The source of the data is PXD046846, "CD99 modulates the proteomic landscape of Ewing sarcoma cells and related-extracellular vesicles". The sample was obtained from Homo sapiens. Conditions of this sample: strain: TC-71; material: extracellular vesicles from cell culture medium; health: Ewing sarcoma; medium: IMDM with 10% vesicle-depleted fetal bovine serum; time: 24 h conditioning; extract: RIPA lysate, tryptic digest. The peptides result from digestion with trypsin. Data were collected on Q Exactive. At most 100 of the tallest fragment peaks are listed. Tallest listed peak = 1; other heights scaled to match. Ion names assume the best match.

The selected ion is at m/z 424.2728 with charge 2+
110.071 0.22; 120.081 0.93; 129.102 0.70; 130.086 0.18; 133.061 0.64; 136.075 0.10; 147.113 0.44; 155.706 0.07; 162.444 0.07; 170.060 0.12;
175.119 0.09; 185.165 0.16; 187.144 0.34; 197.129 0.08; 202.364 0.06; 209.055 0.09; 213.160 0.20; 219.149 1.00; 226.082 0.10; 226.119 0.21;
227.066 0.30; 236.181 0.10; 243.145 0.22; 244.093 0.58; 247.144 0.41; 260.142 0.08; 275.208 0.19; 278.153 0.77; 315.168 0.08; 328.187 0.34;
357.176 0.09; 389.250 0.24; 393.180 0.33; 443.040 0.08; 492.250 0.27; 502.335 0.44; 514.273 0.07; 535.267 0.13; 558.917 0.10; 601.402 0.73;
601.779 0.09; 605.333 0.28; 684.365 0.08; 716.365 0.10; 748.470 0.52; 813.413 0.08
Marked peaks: y(1) +K 147.113, y(2) +K 275.208, y(3) +N 389.250, y(4) +L 502.335, y(5) +V 601.402, y(6) +F 748.470, b(2) +VF 247.144, y(1)-H2O 129.102, y(1)-NH3 130.086, a(2) 219.149, internal VL-CO 185.165, internal VL 213.160, internal NK 243.145, imm F 120.081
Putative peptide: VFVLNKK (very high)
Modified residues: none
Elemental formula: C41H70N10O9
Calculated monoisotopic mass: 846.5327 Da
Bond coverage: 6 of 6
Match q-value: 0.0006
Termini: one end was not made by the enzyme